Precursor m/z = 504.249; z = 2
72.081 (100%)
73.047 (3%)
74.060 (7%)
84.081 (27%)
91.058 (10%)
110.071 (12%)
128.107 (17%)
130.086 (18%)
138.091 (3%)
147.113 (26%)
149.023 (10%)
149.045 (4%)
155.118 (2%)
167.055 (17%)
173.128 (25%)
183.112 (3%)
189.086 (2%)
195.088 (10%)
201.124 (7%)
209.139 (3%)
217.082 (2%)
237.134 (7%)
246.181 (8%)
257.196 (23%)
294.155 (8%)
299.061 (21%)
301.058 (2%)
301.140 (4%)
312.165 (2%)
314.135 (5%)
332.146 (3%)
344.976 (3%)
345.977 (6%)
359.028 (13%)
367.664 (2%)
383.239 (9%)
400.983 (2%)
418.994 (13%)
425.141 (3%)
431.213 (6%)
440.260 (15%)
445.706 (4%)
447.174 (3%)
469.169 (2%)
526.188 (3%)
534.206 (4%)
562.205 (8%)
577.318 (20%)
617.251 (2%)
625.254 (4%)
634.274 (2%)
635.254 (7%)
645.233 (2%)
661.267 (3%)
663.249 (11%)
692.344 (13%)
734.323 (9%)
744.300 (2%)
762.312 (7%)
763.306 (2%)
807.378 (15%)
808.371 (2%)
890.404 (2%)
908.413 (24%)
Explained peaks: 147.113 y1 +K, 246.181 y2 +V, 383.239 y3 +H, 440.260 y4 +G, 577.318 y5 +H, 692.344 y6 +D, 807.378 y7 +D, 908.413 y8 +T, 201.124 b2 +VT, 625.254 b6, 762.312 b7 +H, 130.086 y1-NH3, 890.404 y8-H2O, 445.706 y8-H2O(2+), 183.112 b2-H2O, 744.300 b7-H2O, 173.128 a2, 734.323 a7, 189.086 internal TD-CO, 195.088 internal HG, 209.139 internal HV-CO, 217.082 internal TD, 237.134 internal HV, 294.155 internal GHV, 332.146 internal HGH, 425.141 internal DDHG, 431.213 internal HGHV, 447.174 internal DHGH, 469.169 internal TDDH, 72.081 Imm-V, 74.060 Imm-T, 84.081 Imm-K-NH3, 110.071 Imm-H
Assignment: VTDDHGHVK
Assignment confidence: 0.99
PTMs: none
Calculated mass: 1006.4832 Da
Share of listed intensity explained: 66%
Backbone bonds with an ion: 8 of 8
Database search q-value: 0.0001
Neutral mass: 1006.483 Da

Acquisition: The sample was sourced from Schistosoma mansoni. Sample details: material: male head; time: adult, 45 days after mouse infection; sex: male. Proteolytic enzyme: trypsin.